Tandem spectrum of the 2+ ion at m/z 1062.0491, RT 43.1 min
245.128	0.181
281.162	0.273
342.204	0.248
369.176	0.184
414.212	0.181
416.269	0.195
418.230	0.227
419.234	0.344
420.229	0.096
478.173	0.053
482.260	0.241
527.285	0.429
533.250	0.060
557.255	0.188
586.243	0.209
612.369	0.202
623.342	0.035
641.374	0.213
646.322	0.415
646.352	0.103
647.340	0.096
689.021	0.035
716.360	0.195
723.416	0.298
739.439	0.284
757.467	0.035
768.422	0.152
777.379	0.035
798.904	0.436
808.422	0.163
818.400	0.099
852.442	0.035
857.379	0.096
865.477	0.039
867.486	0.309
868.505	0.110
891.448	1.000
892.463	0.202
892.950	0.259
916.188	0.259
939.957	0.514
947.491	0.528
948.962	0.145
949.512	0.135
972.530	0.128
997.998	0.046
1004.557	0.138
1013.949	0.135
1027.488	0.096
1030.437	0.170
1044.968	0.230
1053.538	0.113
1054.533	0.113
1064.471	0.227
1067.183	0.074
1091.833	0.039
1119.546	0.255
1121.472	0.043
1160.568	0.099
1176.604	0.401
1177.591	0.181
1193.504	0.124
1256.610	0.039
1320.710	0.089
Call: LIDGQLVQHGN[Deamidated]GIMLDGDVK
Confidence: 99%
Modified residues: deamidation on N11
Calculated mass: 2122.0729 Da
Precursor error: +5.1 ppm
Share of listed intensity explained: 43%
Neutral mass: 2122.084 Da
Order not shown by the fragments: G4-Q5, L6-V7, G10-N11, G12-I13, L15-D16, G17-K20
Assignments: b3 (342.204), y4 (418.230), b5 (527.285), b6-NH3 (623.342), y6 (646.352), b7 (739.439), y7 (777.379), y15^2 (798.904), b8 (867.486), y17^2 (891.448), y18-H2O^2 (939.957), y9 (947.491), y18^2 (948.962), b9 (1004.557), p-NH3^2 (1053.538), y11 (1119.546), b11 (1176.604), y12 (1256.610)

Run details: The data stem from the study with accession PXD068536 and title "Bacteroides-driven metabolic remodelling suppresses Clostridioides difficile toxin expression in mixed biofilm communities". Taxonomy: Phocaeicola dorei CL02T00C15. Recorded for this sample: strain: CL02T00C15; medium: SAB+ broth. The proteins had been digested by trypsin. Note that the instrument was timsTOF Pro.